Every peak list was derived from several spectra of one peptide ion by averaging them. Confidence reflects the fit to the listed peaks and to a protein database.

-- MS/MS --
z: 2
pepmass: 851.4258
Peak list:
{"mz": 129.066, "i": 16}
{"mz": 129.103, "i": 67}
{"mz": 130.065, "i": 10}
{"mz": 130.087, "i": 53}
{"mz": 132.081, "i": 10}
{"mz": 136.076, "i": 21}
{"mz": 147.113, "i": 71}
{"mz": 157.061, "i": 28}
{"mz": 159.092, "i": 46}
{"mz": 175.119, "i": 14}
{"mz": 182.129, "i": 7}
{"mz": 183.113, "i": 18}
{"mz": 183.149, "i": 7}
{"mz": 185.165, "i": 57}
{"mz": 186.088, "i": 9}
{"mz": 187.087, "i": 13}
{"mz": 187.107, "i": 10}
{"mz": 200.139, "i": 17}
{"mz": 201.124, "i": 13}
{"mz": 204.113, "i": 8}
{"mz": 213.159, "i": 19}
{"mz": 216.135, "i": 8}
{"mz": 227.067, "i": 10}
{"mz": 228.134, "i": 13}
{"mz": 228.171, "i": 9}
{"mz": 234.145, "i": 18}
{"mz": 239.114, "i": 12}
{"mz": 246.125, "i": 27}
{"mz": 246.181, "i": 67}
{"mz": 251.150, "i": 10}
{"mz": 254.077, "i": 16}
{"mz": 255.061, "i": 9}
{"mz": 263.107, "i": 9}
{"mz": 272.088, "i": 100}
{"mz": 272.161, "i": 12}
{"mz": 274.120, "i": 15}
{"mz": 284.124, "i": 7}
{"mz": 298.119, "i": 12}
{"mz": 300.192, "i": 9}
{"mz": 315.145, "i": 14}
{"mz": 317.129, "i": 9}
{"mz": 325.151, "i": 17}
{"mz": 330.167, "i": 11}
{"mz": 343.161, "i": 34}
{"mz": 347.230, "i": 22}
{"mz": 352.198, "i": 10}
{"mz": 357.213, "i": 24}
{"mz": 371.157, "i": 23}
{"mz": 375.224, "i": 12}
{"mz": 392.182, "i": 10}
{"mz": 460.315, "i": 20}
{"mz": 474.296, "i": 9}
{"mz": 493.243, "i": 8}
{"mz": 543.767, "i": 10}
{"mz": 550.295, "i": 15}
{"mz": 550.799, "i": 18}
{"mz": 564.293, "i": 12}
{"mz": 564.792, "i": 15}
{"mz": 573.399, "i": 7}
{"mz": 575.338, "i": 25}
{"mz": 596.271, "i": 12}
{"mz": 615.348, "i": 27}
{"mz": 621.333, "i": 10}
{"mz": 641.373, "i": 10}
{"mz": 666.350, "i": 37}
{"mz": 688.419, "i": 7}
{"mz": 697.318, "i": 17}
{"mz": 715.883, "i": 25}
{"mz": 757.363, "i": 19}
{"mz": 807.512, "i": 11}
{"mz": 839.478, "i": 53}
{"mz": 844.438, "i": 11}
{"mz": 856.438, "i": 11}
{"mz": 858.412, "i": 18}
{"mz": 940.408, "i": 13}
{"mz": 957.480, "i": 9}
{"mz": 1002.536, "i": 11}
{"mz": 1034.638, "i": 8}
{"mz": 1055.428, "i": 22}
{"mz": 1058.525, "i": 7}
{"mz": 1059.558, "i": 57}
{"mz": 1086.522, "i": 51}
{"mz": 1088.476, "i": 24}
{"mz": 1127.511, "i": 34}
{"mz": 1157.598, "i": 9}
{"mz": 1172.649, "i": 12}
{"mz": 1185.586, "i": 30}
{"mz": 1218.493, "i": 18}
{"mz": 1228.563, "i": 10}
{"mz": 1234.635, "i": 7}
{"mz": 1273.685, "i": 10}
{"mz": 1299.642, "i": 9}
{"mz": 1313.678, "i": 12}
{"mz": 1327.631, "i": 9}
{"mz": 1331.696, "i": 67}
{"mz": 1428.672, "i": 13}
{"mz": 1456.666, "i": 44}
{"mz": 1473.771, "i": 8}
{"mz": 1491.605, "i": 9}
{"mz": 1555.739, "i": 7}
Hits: {"[+27.9949]-QDVPSFRPGDTVEVK": "99%"}
Mods: formylation on the N-terminus; Elemental formula: C74H116N20O26; Share of listed intensity explained: 44%; Backbone bonds with an ion: 10 of 14; From protein: Large ribosomal subunit protein bL19 (rplS, P0A7K6); Position in protein: 15-29; Protein's organism: Escherichia coli
Peaks accounted for: 129.066 = a1; 129.103 = y1-H2O; 130.087 = y1-NH3; 147.113 = y1; 157.061 = b1; 228.171 = y2-H2O; 246.181 = y2; 254.077 = b2-H2O; 255.061 = b2-NH3; 272.088 = b2; 330.167 = internal TVE; 343.161 = a3; 357.213 = y3-H2O; 371.157 = b3; 375.224 = y3; 474.296 = y4; 575.338 = y5; 666.350 = y12^2+; 715.883 = y13^2+; 844.438 = y8; 858.412 = b7; 1127.511 = b10; 1228.563 = b11; 1234.635 = y11; 1299.642 = a12; 1313.678 = y12-H2O; 1327.631 = b12; 1331.696 = y12; 1428.672 = a13; 1456.666 = b13; 1555.739 = b14

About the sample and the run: Species sampled: Escherichia coli. The fragmentation method was HCD.